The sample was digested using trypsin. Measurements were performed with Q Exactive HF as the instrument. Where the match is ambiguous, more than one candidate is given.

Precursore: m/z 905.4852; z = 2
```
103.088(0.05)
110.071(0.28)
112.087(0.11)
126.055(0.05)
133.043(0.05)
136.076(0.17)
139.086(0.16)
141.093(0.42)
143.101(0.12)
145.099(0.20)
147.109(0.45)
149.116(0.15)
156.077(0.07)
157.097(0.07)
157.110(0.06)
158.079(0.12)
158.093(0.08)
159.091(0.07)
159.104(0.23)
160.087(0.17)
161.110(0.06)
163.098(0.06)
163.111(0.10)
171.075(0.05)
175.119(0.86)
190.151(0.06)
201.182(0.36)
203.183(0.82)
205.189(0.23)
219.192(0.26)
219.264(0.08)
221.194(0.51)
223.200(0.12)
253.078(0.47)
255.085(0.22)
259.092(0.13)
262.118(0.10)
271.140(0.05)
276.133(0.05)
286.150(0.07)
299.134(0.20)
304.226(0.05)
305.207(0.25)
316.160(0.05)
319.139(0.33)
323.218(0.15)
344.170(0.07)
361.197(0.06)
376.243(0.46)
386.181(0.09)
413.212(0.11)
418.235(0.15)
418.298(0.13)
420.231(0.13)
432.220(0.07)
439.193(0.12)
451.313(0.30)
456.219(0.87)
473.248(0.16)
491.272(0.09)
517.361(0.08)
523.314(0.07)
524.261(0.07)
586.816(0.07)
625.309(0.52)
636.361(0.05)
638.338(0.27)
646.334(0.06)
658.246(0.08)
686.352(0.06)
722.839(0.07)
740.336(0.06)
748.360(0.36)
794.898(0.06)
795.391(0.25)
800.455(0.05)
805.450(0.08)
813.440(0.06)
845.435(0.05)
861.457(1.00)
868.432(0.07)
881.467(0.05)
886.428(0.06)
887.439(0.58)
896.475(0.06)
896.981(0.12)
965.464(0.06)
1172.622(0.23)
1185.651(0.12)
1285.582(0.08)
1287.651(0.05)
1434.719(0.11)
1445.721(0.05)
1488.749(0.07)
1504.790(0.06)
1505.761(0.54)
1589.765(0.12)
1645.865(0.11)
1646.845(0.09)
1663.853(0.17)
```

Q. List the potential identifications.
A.
* (+304.21)-AFDK(+304.21)DTYWR - 99%

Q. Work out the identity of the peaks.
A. 175.12 y1, 361.20 y2, 524.26 y3, 625.31 y4, 740.34 y5, 1172.62 y6, 586.82 y6++, 1287.65 y7, 1434.72 y8, 376.24 b1, 523.31 b2, 638.34 b3, 1185.65 b5, 158.09 y1-NH3, 344.17 y2-NH3, 896.48 prec-H2O++, 896.98 prec-NH3++, 112.09 Imm-R-NH3, 136.08 Imm-Y, 159.09 Imm-W

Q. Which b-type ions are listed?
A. b1, b2, b3 and b5.